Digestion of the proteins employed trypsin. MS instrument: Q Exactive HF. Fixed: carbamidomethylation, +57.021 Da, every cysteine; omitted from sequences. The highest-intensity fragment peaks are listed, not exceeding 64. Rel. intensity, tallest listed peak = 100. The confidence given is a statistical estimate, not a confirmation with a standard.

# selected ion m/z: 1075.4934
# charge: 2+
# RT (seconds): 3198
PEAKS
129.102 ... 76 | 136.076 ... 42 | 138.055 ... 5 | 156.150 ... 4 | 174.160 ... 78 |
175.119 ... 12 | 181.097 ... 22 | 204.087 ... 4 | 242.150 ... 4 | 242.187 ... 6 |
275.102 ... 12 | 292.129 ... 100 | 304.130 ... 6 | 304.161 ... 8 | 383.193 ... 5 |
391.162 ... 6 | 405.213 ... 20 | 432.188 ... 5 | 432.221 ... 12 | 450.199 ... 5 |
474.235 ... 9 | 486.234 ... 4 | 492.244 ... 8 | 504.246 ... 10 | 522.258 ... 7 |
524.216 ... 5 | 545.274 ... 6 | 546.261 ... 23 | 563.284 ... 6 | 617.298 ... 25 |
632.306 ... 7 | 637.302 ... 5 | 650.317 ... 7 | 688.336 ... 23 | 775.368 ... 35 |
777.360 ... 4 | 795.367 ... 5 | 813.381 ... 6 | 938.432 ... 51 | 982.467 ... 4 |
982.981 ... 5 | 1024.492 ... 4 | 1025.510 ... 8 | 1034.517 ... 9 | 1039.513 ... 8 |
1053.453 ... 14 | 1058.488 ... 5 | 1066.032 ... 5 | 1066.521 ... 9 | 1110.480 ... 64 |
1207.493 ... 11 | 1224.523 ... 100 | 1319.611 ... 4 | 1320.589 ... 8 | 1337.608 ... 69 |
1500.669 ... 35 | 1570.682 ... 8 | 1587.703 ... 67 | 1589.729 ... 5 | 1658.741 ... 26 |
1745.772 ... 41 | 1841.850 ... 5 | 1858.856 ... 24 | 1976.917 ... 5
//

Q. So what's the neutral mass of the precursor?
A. (m/z − 1.00728) × 2 = 2148.972 Da.

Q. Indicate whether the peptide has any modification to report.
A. No.

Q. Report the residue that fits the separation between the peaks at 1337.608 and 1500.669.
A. The gap is 163.061, which matches tyrosine (Y), residue mass 163.063.

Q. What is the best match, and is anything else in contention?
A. YQLSASYLNGDYSAANQER 0.99

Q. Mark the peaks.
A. 136.076 is immonium Y | 175.119 is y1 | 242.150 is int QL | 275.102 is b2-NH3 | 292.129 is b2 | 304.161 is y2 | 405.213 is b3 | 432.221 is y3 | 474.235 is b4-H2O | 492.244 is b4 | 545.274 is b5-H2O | 546.261 is y4 | 563.284 is b5 | 617.298 is y5 | 632.306 is b6-H2O | 650.317 is b6 | 688.336 is y6 | 775.368 is y7 | 795.367 is b7-H2O | 813.381 is b7 | 938.432 is y8 | 1053.453 is y9 | 1110.480 is y10 | 1207.493 is y11-NH3 | 1224.523 is y11 | 1320.589 is y12-NH3 | 1337.608 is y12 | 1500.669 is y13 | 1570.682 is y14-NH3 | 1587.703 is y14 | 1658.741 is y15 | 1745.772 is y16 | 1858.856 is y17

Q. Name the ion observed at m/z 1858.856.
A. The peak at m/z 1858.856 is the ion y17, which here means the last 17 residues (LSASYLNGDYSAANQER), charge 1+.